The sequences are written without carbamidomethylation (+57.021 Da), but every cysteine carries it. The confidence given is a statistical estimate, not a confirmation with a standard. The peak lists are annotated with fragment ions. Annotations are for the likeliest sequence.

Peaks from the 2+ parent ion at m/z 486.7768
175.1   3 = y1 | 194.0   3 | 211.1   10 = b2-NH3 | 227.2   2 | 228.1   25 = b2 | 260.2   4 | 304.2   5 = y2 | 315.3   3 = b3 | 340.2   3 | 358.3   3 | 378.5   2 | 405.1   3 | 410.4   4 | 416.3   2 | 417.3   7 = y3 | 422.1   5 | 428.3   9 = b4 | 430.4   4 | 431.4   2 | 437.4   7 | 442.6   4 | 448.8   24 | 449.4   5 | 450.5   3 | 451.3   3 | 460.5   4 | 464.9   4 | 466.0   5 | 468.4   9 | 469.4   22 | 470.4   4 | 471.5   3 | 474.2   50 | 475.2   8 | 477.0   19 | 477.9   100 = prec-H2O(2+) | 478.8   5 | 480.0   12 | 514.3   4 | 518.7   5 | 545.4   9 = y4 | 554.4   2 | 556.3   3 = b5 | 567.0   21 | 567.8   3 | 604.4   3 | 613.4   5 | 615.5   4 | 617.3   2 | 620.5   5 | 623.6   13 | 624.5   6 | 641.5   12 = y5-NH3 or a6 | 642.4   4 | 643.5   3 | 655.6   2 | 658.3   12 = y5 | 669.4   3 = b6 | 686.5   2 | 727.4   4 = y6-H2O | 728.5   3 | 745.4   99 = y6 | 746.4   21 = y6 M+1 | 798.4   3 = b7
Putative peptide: VQSLQIER
Estimated probability: 99%
Modified residues: none; Calculated monoisotopic mass: 971.5400 Da; Mass error: -1.0 ppm; Cleavages seen: 6 of 7; Neutral mass: 971.539 Da; Residues the ladder does not order: V1-Q2

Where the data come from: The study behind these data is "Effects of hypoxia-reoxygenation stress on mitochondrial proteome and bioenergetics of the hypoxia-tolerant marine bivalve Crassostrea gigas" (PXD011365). Sample source (organism): Magallana gigas. The sample: material: gill mitochondria; extract: phosphoprotein-enriched mitochondrial proteins. Protease used: trypsin. Fragment tolerance: 0.5 m/z.